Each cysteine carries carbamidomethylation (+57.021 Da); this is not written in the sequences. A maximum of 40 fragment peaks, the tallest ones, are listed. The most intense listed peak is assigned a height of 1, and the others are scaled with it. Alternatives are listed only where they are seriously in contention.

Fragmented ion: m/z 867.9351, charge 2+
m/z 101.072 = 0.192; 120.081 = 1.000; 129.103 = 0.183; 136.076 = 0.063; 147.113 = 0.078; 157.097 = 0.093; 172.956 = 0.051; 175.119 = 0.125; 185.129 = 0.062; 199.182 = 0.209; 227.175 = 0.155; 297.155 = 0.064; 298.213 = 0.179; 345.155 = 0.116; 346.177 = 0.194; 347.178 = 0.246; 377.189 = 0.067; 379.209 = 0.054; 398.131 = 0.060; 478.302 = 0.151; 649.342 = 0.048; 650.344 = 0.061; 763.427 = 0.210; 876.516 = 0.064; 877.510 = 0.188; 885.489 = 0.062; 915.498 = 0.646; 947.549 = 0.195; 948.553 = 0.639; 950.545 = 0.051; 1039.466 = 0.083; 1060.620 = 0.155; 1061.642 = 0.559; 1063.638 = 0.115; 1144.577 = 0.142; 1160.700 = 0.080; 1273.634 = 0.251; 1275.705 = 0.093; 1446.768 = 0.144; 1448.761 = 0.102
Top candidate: GAFSVECVMYLFALK
Match probability: 0.90
Monoisotopic mass: 1733.8521 Da
Bonds covered: 5 of 14
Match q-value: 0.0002
Annotation:
m/z 101.072 = 0.192 = a2; 120.081 = 1.000 = immonium F; 129.103 = 0.183 = y1-H2O; 136.076 = 0.063 = immonium Y; 147.113 = 0.078 = y1; 157.097 = 0.093 = unknown; 172.956 = 0.051 = unknown; 175.119 = 0.125 = unknown; 185.129 = 0.062 = unknown; 199.182 = 0.209 = unknown; 227.175 = 0.155 = unknown; 297.155 = 0.064 = unknown; 298.213 = 0.179 = unknown; 345.155 = 0.116 = b4-H2O; 346.177 = 0.194 = unknown; 347.178 = 0.246 = unknown; 377.189 = 0.067 = unknown; 379.209 = 0.054 = unknown; 398.131 = 0.060 = unknown; 478.302 = 0.151 = y4; 649.342 = 0.048 = unknown; 650.344 = 0.061 = unknown; 763.427 = 0.210 = unknown; 876.516 = 0.064 = unknown; 877.510 = 0.188 = unknown; 885.489 = 0.062 = y7; 915.498 = 0.646 = unknown; 947.549 = 0.195 = unknown; 948.553 = 0.639 = unknown; 950.545 = 0.051 = unknown; 1039.466 = 0.083 = unknown; 1060.620 = 0.155 = unknown; 1061.642 = 0.559 = unknown; 1063.638 = 0.115 = unknown; 1144.577 = 0.142 = y9; 1160.700 = 0.080 = unknown; 1273.634 = 0.251 = y10; 1275.705 = 0.093 = unknown; 1446.768 = 0.144 = unknown; 1448.761 = 0.102 = unknown

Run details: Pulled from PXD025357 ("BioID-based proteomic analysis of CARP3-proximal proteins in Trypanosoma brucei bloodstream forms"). The sample was prepared from Trypanosoma brucei. Experimental condition: material: cells; time: bloodstream form. Proteins were proteolysed with trypsin. Instrument = Q Exactive. Fragments with a clear isotope pattern were recalculated as singly charged ions.